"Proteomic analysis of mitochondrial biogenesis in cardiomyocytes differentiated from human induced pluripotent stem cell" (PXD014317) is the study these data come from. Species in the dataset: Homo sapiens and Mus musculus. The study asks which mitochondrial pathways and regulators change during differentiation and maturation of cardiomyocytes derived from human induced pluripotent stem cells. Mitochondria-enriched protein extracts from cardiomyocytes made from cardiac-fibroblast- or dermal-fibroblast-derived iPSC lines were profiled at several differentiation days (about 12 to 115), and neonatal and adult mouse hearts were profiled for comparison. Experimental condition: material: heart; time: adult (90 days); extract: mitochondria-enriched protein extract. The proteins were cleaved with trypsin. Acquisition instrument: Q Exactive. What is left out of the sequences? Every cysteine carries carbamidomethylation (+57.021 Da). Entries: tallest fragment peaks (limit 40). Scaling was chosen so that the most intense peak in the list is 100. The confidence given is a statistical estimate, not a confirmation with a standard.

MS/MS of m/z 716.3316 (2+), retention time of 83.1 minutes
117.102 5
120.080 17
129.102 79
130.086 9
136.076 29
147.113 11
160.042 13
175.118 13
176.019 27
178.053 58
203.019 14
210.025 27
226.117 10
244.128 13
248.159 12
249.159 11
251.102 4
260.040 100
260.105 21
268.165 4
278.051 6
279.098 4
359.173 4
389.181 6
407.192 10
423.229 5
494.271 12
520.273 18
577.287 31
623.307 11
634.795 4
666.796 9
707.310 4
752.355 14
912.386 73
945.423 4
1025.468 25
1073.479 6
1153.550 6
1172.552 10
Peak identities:
mz,ion
175.118,y1+
423.229,y3+
494.271,y4+
623.307,y5+
752.355,y6+
912.386,y7+
1025.468,y8+
1153.550,y9+
577.287,y9++
634.795,y10++
279.098,b2+
407.192,b3+
520.273,b4+
389.181,b3-H2O+
251.102,a2+
120.080,immonium F
136.076,immonium Y
Rank 1: YDKICEEAFTR - 0.99
PTMs: only the fixed ones
Calculated mass: 1430.6500 Da
Precursor error: -1.0 ppm
Share of listed intensity explained: 38%
Cleavages seen: 9 of 10
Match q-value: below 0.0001
Protein: 2-oxoglutarate dehydrogenase complex component E1 (Ogdh, Q60597)
Position in protein: 562-572
Organism: Mus musculus
Order not shown by the fragments: F9-T10